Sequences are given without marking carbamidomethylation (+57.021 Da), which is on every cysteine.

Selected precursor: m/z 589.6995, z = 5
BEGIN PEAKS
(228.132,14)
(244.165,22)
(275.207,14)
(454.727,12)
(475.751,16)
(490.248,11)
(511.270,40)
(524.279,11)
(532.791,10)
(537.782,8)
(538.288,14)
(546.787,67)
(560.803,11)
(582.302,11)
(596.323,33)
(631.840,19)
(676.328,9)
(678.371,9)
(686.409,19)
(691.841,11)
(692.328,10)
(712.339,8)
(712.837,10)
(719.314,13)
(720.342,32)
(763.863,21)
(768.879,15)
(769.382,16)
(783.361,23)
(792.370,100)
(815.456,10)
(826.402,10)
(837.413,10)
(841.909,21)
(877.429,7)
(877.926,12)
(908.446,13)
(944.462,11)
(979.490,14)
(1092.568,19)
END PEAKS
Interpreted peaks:
275.207 y2+ +KK
678.371 y5+ +HHE
944.462 y7+ +HE
691.841 y11++
720.342 y12++ +G
763.863 y13++ +S
792.370 y14++ +G
841.909 y15++ +V
877.429 y16++ +A
475.751 b8++
511.270 b9++ +A
1092.568 b10+ +A
546.787 b10++
596.323 b11++ +V
631.840 b12++ +A
524.279 y4-NH3+
783.361 y14-H2O++
537.782 b10-H2O++
228.132 int. AVG
877.926 y16++ M+1
Top candidate: HKIEEEIAAAVAVGSGGYAFHEHHEKK 90%
Mods: none
Matched intensity: 66%
Bond coverage: 12 of 26
Residues whose order the peaks leave open: H1-A8, G17-F20, H21-E22, H23-E25

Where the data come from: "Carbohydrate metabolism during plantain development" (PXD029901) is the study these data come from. Biological source: Musa AAB Group. Experimental condition: material: fruit pulp; extract: phenol extraction, ammonium acetate precipitation, tryptic digest. Proteins were subjected to digestion with trypsin. Analysis was carried out on Q Exactive.